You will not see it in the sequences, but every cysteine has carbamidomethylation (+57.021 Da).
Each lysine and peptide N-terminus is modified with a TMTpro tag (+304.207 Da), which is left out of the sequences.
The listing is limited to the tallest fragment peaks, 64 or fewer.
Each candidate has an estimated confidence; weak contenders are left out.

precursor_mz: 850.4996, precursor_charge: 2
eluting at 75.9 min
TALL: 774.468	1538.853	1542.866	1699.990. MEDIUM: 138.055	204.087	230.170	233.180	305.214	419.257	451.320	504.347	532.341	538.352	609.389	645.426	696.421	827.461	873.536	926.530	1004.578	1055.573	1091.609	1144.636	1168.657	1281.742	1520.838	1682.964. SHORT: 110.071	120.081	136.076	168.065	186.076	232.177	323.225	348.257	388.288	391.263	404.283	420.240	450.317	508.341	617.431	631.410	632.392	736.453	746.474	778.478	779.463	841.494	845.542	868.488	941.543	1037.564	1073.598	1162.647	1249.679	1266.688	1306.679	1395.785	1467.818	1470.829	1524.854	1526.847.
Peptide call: NIIEVMSASK (high)
PTMs: only the fixed ones
Calculated mass: 1698.9835 Da
Species: Rattus norvegicus
Measured neutral mass: 1698.985 Da
Termini: one end was not made by the enzyme
Order taken from the database: none
Assigned peaks: 305.214: cleaved tag, 391.263: a(1), 419.257: b(1), 451.320: y(1), 504.347: a(2), 532.341: b(2), 538.352: y(2), 609.389: y(3), 617.431: a(3), 645.426: b(3), 696.421: y(4), 746.474: a(4), 774.468: b(4), 827.461: y(5), 841.494: precursor-H2O++, 845.542: a(5), 873.536: b(5), 926.530: y(6), 1004.578: b(6), 1037.564: y(7)-H2O, 1055.573: y(7), 1073.598: b(7)-H2O, 1091.609: b(7), 1144.636: b(8)-H2O, 1162.647: b(8), 1168.657: y(8), 1249.679: b(9), 1281.742: y(9), 1699.990: precursor

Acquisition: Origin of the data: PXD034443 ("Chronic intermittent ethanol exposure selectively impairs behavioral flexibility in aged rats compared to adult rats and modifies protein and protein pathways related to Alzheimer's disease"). The origin of the sample is Rattus norvegicus. Sample details: material: hippocampus; time: aged (70 weeks old at start); tmt mix: ethanol gavage and water gavage rats; fraction: 15. The digesting enzyme was trypsin. Recorded on Q Exactive HF.